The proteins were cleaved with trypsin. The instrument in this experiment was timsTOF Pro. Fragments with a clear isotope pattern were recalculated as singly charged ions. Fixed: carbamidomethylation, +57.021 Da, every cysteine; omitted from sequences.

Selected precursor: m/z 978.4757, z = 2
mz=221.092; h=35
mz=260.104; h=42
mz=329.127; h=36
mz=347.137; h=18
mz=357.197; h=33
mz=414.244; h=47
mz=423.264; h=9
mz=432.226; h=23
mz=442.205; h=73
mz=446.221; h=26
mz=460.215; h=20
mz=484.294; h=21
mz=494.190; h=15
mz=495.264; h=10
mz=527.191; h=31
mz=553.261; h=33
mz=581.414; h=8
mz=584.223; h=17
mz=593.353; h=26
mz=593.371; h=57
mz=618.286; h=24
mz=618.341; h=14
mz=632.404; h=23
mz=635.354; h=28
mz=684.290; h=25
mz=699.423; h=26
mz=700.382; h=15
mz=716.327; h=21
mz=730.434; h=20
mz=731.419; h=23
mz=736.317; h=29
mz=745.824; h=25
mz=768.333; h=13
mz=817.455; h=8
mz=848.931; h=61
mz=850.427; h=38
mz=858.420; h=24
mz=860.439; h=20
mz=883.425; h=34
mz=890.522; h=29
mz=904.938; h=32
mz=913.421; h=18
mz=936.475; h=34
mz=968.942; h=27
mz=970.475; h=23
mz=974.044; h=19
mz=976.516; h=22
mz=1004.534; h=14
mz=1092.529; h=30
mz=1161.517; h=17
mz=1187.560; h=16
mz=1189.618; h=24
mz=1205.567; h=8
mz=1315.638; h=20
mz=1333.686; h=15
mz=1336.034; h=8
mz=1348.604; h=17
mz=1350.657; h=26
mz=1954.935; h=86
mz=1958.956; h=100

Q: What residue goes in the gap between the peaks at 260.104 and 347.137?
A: They sit 87.033 apart, and that matches serine (S) (residue mass 87.032).

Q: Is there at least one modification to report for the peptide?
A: No, none.

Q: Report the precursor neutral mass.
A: A neutral mass of 1954.937 Da follows from (m/z − 1.00728) × 2.

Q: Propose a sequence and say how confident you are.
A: MQSIYGSWWSHGLYIK [near certain]

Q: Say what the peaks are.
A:
b4-H2O	442.205
y14^2	848.931
y5	593.371
b2	260.104
b3-H2O	329.127
y9	1189.618
a4	432.226
y6	730.434
y11-H2O	1315.638
b4	460.215
b3	347.137
y11	1333.686
y3	423.264
y7	817.455